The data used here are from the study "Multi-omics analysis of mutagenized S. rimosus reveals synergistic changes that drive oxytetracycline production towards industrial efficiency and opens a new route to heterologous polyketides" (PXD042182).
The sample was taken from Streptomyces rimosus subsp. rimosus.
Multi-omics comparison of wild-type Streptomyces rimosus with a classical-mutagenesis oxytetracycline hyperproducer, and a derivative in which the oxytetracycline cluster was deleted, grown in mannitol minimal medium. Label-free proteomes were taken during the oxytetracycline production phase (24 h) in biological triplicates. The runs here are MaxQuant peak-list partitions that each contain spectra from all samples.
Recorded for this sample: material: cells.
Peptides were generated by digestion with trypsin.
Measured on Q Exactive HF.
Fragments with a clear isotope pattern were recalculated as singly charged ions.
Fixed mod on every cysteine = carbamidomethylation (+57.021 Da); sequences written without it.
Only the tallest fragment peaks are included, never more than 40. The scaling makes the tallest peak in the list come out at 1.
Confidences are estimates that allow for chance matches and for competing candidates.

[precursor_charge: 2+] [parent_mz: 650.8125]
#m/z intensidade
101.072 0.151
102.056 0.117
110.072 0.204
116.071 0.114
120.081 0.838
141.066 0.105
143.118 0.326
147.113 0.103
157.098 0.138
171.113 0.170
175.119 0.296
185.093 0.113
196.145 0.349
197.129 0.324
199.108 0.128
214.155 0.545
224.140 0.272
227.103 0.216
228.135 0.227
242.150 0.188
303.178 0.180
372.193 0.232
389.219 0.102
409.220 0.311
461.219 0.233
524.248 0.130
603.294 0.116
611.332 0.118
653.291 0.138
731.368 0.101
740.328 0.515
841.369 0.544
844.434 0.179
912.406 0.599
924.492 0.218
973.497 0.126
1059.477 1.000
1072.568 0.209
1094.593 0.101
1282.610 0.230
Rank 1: QLFATSEDFSR
Confidence in the match: 0.99
Mods: none; Mass error: +0.7 ppm; Explained intensity: 58%; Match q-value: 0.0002; Source protein: [acyl-carrier-protein] S-malonyltransferase (fabD, A0ABY3Z7P4); Position in protein: 73-83; Organism: Streptomyces rimosus; Observed mass: 1299.610 Da; Residues whose order the peaks leave open: Q1-L2, F9-S10
Peaks accounted for: 101.072 -> a(1), 102.056 -> immonium E, 120.081 -> immonium F, 175.119 -> y(1), 214.155 -> a(2), 224.140 -> b(2)-H2O, 242.150 -> b(2), 372.193 -> b(3)-NH3, 389.219 -> b(3), 409.220 -> y(3), 524.248 -> y(4), 653.291 -> y(5), 740.328 -> y(6), 841.369 -> y(7), 912.406 -> y(8), 1059.477 -> y(9)